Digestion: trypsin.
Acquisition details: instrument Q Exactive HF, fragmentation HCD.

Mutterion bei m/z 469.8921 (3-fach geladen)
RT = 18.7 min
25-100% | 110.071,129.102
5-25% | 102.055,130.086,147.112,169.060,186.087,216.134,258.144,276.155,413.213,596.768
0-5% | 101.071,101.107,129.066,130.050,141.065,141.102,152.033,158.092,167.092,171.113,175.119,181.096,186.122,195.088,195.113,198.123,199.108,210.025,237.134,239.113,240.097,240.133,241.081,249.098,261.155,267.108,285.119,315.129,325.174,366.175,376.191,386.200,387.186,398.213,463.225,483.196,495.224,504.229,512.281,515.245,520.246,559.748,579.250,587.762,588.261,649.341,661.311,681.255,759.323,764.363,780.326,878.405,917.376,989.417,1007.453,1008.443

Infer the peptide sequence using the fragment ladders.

The precursor is at m/z 469.8921, its charge is 3+, and its neutral mass is 1406.654 Da.

y series, read from the C-terminus, beginning at water plus a proton (19.018):
y1 147.112: +128.094 = K
y2 276.155: +129.043 = E
y3 413.213: +137.058 = H
y4 512.281: +99.068 = V
y5 649.341: +137.060 = H
y6 764.363: +115.022 = D
y7 878.405: +114.042 = N
y8 1007.453: +129.048 = E
What remains between the final y ion and the whole peptide (MH+)? 400.21 = unidentified residues

b fragments, read from the N-terminus, starting with one proton (1.007):
b2 216.134: +215.127 = perhaps K + S (order unknown)
b(n) 759.323: +543.189 = unidentified residues

Given the precursor mass, the b ion at 216.134 and the y ion at 1007.453 break bonds that are 185.08 apart: perhaps A + N, or G + Q (order unknown)

These steps get as far as [215.127][185.08]ENDHVHEK, leaving the gaps open.

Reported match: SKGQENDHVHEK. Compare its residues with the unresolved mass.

215.127 Da is SK, whose residues add up to 215.127.
185.08 Da is GQ, whose residues add up to 185.080.
Its calculated mass is 1406.654 Da, and the precursor gives 1406.654.

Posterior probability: 99%
Fragment matches: 147.112 -> y1 | 276.155 -> y2 | 413.213 -> y3 | 512.281 -> y4 | 649.341 -> y5 | 325.174 -> y5++ | 764.363 -> y6 | 878.405 -> y7 | 1007.453 -> y8 | 504.229 -> y8++ | 596.768 -> y10++ | 216.134 -> b2 | 759.323 -> b7 | 129.102 -> y1-H2O | 130.086 -> y1-NH3 | 258.144 -> y2-H2O | 495.224 -> y8-H2O++ | 559.748 -> y9-NH3++ | 587.762 -> y10-H2O++ | 588.261 -> y10-NH3++ | 198.123 -> b2-H2O | 199.108 -> b2-NH3 | 315.129 -> int GQE | 366.175 -> int VHE | 101.071 -> Imm-Q | 101.107 -> Imm-K | 102.055 -> Imm-E | 110.071 -> Imm-H